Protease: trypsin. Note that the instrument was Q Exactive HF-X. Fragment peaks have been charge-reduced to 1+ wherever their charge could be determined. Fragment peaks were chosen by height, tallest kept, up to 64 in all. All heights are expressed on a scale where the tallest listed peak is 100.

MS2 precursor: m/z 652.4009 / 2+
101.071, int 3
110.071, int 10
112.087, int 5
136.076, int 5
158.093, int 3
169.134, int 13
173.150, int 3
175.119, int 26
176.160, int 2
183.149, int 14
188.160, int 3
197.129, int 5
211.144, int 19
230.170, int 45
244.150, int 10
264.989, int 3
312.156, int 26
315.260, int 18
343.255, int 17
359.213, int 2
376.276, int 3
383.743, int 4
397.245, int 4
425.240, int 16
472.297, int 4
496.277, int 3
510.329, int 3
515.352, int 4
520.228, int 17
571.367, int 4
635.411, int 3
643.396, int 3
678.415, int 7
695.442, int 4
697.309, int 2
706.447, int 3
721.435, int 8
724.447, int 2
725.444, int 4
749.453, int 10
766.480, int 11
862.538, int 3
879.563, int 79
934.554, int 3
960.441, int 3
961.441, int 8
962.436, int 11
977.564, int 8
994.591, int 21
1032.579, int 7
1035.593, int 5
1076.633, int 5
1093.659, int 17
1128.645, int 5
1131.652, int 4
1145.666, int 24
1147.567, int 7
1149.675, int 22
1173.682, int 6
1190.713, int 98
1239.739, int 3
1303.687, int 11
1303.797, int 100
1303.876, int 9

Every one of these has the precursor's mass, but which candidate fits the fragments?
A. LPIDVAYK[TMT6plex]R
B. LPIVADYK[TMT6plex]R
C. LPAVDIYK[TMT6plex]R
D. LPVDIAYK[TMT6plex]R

(D)
Count the b and y ions that match: 7 for A, 5 for B, 6 for C and 10 for D.

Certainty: 99%
Fragment annotation: y1 175.119, y3 695.442, y4 766.480, y4²⁺ 383.743, y5 879.563, y6 994.591, y7 1093.659, y8 1190.713, b2 211.144, b4 425.240, y1-NH3 158.093, y2-NH3 515.352, y3-NH3 678.415, y4-NH3 749.453, y5-NH3 862.538, y6-NH3 977.564, y7-NH3 1076.633, y8-NH3 1173.682, a2 183.149, a4 397.245, parent-H2O²⁺ 643.396, parent 1303.797, int. PV-CO 169.134, int. PV 197.129, int. PVD 312.156, int. PVDIA 496.277, immonium R-NH3 112.087, immonium Y 136.076, cleaved tag 230.170